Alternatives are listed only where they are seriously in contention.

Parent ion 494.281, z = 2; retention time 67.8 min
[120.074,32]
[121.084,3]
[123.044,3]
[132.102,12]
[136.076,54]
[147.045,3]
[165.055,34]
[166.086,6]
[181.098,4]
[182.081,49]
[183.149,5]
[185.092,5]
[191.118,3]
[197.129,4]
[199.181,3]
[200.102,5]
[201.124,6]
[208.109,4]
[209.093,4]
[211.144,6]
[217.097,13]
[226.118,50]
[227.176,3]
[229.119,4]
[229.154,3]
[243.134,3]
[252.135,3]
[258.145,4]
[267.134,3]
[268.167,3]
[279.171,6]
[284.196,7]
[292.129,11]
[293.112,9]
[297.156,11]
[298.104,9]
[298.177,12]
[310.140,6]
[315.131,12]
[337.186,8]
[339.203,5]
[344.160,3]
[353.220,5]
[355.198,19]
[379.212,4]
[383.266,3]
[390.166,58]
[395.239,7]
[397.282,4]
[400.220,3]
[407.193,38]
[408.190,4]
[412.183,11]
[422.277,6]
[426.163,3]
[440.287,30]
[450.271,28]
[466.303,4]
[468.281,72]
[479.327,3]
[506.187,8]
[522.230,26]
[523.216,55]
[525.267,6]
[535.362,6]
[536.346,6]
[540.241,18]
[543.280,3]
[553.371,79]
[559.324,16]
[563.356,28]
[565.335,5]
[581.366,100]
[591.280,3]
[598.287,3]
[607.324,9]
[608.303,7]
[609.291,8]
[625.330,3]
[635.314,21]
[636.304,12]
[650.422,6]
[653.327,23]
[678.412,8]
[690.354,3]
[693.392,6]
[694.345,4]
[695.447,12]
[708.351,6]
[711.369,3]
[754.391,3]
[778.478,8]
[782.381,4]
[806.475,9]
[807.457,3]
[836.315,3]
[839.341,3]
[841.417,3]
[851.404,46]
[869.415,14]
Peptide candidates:
  LPSLGLPQY	75%
  GLLPSLPQY	15%
  LPSGLLPQY	5%
Peak labels (best match): 136.076 [Imm-Y], 182.081 [y1], 183.149 [a2], 211.144 [b2], 258.145 [SLG internal], 268.167 [GLP internal], 284.196 [LGL internal], 292.129 [y2-H2O], 293.112 [y2-NH3], 298.177 [b3], 310.140 [y2], 339.203 [LPQ internal], 355.198 [PSLG internal], 390.166 [y3-NH3], 407.193 [y3], 440.287 [a5], 450.271 [b5-H2O], 468.281 [b5], 553.371 [a6], 563.356 [b6-H2O], 565.335 [PSLGLP internal], 581.366 [b6], 650.422 [a7], 678.412 [b7], 778.478 [a8], 806.475 [b8]

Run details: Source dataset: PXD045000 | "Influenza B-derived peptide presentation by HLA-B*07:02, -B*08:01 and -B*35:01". The sample under study is from Homo sapiens. Experimental condition: strain: C1R.B*35:01; material: B-lymphoblastoid cells; genotype: transfected with HLA-B*35:01; treatment: uninfected; extract: HLA class I peptides immunopurified with W6/32 antibody; fraction: pool 5. The peptides went into the measurement without being digested by a protease. MS/MS acquired on Q Exactive.